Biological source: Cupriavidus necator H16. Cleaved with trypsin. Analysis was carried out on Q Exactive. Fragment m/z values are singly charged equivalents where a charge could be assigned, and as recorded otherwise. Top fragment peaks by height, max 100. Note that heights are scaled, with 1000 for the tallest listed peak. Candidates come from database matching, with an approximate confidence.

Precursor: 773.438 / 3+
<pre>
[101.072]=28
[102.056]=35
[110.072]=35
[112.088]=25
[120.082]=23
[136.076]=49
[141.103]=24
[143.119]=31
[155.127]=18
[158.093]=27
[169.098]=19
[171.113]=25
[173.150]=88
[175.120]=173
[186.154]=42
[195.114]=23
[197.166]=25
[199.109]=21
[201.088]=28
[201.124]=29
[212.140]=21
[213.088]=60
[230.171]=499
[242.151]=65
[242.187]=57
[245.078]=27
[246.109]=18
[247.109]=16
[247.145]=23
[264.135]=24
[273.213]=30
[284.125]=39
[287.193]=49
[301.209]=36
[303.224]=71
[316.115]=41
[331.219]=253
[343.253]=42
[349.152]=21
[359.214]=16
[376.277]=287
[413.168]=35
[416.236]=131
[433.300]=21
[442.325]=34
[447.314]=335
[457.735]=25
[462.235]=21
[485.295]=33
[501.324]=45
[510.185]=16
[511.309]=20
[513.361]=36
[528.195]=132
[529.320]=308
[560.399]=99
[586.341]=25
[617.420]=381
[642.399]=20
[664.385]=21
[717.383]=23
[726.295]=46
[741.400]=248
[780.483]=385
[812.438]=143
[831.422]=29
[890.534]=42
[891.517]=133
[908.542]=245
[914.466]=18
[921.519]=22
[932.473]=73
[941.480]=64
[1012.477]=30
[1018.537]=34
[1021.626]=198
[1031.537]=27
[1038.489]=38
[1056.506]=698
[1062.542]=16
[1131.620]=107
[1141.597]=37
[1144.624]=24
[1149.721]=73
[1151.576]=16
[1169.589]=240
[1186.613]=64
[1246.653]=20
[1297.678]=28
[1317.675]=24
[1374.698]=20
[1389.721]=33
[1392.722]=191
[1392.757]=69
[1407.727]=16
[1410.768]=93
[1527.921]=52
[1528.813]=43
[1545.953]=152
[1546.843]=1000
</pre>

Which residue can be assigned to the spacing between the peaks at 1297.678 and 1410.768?
The observed gap, 113.090, agrees with the residue mass of leucine or isoleucine (L/I), 113.084.

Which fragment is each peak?
376.277 -> y1, 447.314 -> y2, 560.399 -> y3, 617.420 -> y4, 780.483 -> y5, 908.542 -> y6, 1021.626 -> y7, 199.109 -> b2, 1297.678 -> b10, 1410.768 -> b11, 891.517 -> y6-NH3, 1392.757 -> b11-H2O, 171.113 -> a2, 242.151 -> internal GIA, 284.125 -> internal PDA, 316.115 -> internal DAE, 349.152 -> internal QYG, 413.168 -> internal PDAE, 462.235 -> internal IQYG, 528.195 -> internal PDAED, 101.072 -> Imm-Q, 102.056 -> Imm-E, 136.076 -> Imm-Y, 230.171 -> tag ion

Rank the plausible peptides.
TPTPDAEDIK[TMT6plex]IQYGIAK[TMT6plex] - 99%

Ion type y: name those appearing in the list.
y1, y2, y3, y4, y5, y6 and y7.

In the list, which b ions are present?
b2, b10 and b11.